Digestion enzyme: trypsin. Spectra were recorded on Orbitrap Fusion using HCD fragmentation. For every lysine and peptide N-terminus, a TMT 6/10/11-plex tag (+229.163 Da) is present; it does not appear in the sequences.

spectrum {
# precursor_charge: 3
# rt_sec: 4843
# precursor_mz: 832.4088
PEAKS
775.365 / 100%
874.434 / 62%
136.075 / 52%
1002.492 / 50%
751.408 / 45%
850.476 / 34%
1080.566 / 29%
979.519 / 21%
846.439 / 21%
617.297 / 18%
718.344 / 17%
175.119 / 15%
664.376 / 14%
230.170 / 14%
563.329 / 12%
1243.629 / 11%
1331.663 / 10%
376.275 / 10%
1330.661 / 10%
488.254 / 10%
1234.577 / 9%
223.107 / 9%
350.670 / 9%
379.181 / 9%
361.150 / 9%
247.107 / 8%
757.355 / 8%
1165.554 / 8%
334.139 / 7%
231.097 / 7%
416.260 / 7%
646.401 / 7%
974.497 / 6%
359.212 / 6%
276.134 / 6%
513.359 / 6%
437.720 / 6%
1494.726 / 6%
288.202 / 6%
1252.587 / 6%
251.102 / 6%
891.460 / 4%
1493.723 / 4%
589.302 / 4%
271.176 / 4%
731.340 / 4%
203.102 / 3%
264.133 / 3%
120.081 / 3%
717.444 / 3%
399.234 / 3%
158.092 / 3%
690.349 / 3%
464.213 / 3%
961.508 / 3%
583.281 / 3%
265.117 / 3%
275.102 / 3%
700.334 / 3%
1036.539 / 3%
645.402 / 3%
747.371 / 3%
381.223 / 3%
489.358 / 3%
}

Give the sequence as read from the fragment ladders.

Precursor (3+) at m/z 832.4088: neutral mass 2494.205 Da.

The y series is read from the C-terminus and starts from water plus a proton (19.018):
y1 175.119: +156.101 = R
y2 288.202: +113.083 = L/I
y3 416.260: +128.058 = Q
y4 563.329: +147.069 = F
y5 664.376: +101.047 = T
y6 751.408: +87.032 = S
y7 850.476: +99.068 = V
y8 979.519: +129.043 = E
y9 1080.566: +101.047 = T
y10 1243.629: +163.063 = Y
y11 1330.661: +87.032 = S
y12 1493.723: +163.062 = Y
Last y ion to MH+: 1001.49 = a stretch that the mass alone does not identify

The b series goes from the N-terminus, and its starting value is a proton (1.007):
b1 359.212: +358.205 = E with the terminal +229.16
b2 488.254: +129.042 = E
b3 617.297: +129.043 = E
b4 718.344: +101.047 = T
b5 775.365: +57.021 = G
b6 874.434: +99.069 = V
b7 1002.492: +128.058 = Q
b8 1165.554: +163.062 = Y
b9 1252.587: +87.033 = S

With a calculated mass of 2494.207 Da, EEETGVQYSYTEVSTFQIR is the matched peptide. Caveat: nothing in these steps tells L from I.

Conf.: 99%
Marked peaks:
| m/z | ion |
|---|---|
| 175.119 | y1 |
| 288.202 | y2 |
| 416.260 | y3 |
| 563.329 | y4 |
| 664.376 | y5 |
| 751.408 | y6 |
| 850.476 | y7 |
| 979.519 | y8 |
| 1080.566 | y9 |
| 1243.629 | y10 |
| 1330.661 | y11 |
| 1493.723 | y12 |
| 747.371 | y12²⁺ |
| 359.212 | b1 |
| 488.254 | b2 |
| 617.297 | b3 |
| 718.344 | b4 |
| 775.365 | b5 |
| 874.434 | b6 |
| 1002.492 | b7 |
| 1165.554 | b8 |
| 1252.587 | b9 |
| 158.092 | y1-NH3 |
| 271.176 | y2-NH3 |
| 399.234 | y3-NH3 |
| 961.508 | y8-H2O |
| 700.334 | b4-H2O |
| 757.355 | b5-H2O |
| 1234.577 | b9-H2O |
| 589.302 | a3 |
| 690.349 | a4 |
| 846.439 | a6 |
| 974.497 | a7 |
| 203.102 | int(ET-CO) |
| 223.107 | int(YS-CO) |
| 231.097 | int(ET) |
| 247.107 | int(YT-H2O) |
| 251.102 | int(YS) |
| 265.117 | int(YT) |
| 276.134 | int(FQ) |
| 464.213 | int(STFQ) |
| 120.081 | immonium F |
| 136.075 | immonium Y |
| 230.170 | intact tag |
| 1331.663 | y11 isotope |
| 1494.726 | y12 isotope |